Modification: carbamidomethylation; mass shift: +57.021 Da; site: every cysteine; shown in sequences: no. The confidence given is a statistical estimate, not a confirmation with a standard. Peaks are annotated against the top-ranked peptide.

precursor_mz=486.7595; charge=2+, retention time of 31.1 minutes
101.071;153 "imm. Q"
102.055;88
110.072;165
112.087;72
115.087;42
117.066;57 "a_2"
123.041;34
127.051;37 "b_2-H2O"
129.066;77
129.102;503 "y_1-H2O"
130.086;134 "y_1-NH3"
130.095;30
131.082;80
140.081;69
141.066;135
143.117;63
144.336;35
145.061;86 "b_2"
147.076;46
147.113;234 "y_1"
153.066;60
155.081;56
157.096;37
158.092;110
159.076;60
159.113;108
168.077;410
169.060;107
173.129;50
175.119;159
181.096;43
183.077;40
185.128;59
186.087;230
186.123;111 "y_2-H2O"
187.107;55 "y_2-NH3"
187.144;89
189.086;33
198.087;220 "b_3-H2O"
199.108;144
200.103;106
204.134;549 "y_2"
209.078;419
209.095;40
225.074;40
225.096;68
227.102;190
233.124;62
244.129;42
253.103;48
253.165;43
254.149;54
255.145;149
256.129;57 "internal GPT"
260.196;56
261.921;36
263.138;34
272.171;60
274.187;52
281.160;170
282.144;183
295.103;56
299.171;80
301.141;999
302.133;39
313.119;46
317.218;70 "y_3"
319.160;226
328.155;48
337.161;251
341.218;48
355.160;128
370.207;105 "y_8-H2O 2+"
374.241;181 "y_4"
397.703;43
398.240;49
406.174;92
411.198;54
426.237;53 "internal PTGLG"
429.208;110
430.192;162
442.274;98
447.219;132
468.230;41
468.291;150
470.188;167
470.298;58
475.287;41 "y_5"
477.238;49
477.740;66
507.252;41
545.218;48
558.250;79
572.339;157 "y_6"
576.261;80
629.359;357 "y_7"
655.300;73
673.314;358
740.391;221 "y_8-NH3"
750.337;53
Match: GSAQGPTGLGK
Estimated confidence: secure
Molecular formula: C40H69N13O15
Monoisotopic mass: 971.5036 Da
Matched intensity: 28%
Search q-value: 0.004
Source protein: Photosystem II CP43 reaction center protein (psbC, P56778)
Observed mass: 971.504 Da
Peptide ends: one end was not made by the enzyme
Residues the ladder does not order: G1-S2, A3-Q4

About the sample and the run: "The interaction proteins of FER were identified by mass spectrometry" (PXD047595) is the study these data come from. The sample originates from Arabidopsis thaliana. Immunoprecipitation-mass spectrometry was used to identify proteins interacting with the receptor-like kinase FERONIA in Arabidopsis, using FER-GFP transgenic plants. A control pull-down was compared with FER-GFP pull-downs at 0 h and 6 h. Digest: trypsin. Measured on Q Exactive Plus (HCD).